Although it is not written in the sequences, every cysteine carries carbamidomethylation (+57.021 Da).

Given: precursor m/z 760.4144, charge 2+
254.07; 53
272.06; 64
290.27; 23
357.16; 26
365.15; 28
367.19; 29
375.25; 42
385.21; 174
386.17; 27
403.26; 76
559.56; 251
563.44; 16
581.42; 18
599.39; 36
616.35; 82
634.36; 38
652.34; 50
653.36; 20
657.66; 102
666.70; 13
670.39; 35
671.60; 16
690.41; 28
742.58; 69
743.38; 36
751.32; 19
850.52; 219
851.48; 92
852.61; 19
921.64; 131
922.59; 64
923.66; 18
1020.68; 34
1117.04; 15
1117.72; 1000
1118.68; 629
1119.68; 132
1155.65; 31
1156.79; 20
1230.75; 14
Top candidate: TSTLPVAPQFISMK
ID confidence: near certain
Molecular formula: C69H114N16O20S; Calculated mass: 1518.8116 Da; Precursor error: +1.7 ppm; Share of listed intensity explained: 83%; Bond coverage: 6 of 13; From protein: VWFA domain-containing protein (HNR31_000427, A0A7V9Z4A2); Position in protein: 571-584; Observed mass: 1518.814 Da
Labelled peaks: 272.06 (b3-H2O), 290.27 (b3), 365.15 (y3), 375.25 (a4), 385.21 (b4-H2O), 386.17 (b4-H2O 13C), 403.26 (b4), 559.56 (y10^2), 581.42 (b6-H2O), 599.39 (b6), 652.34 (b7-H2O), 657.66 (y12-H2O^2), 670.39 (b7), 850.52 (y7), 851.48 (y7 13C), 921.64 (y8), 922.59 (y8 13C), 1020.68 (y9), 1117.72 (y10), 1118.68 (y10 13C), 1155.65 (b11), 1156.79 (b11 13C)

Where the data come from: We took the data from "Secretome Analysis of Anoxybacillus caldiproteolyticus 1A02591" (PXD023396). Organism: Thermaerobacillus caldiproteolyticus. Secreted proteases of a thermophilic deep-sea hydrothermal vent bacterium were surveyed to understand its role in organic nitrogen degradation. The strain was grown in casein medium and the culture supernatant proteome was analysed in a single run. The sample: strain: 1A02591; material: culture supernatant (secretome); medium: casein medium (0.3% casein, 0.2% yeast extract, artificial seawater, pH 7.5); time: 12 h growth at 55°C; extract: TCA/acetone precipitated proteins, trypsin digest; genome: JAEILW000000000. Cleavage enzyme: trypsin. MS2 spectra: CID, acquired on LTQ Orbitrap Elite. MS2 resolution: low (0.5 m/z tolerance).